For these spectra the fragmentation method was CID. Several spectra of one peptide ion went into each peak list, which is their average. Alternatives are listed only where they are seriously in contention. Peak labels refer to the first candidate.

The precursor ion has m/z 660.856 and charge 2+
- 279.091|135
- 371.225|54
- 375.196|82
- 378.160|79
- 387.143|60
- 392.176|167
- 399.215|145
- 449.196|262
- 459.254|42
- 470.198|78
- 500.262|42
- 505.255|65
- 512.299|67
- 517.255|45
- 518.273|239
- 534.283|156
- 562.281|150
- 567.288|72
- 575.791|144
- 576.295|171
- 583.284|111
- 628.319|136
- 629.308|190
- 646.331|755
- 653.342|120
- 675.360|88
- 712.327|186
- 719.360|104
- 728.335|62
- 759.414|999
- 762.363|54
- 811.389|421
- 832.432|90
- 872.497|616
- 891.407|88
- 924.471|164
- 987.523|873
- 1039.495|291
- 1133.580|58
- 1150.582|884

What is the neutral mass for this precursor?
It is 1319.697 Da, since (m/z − 1.00728) × 2 gives that value.

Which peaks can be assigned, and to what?
- 759.41: y6
- 1150.58: y9
- 987.52: y8
- 646.33: y5
- 872.50: y7
- 449.20: b4
- 518.27: y4
- 629.31: y5-NH3
- 576.30: y9 2+ isotope
- 392.18: internal-YDL
- 534.28: a5
- 562.28: b5
- 575.79: y9 2+
- 628.32: y5-H2O
- 279.09: internal-YD
- 675.36: b6
- 378.16: internal-VYD
- 505.26: internal-YDLL
- 387.14: internal-QEE
- 371.23: y3-H2O
- 500.26: y4-H2O

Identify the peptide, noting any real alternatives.
- AVYDLLQEELK: high

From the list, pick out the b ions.
b4, b5 and b6.

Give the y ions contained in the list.
y4, y5, y6, y7, y8 and y9.

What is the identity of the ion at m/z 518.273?
That's y4 at m/z 518.273, in other words the last 4 residues (EELK), charge 1+.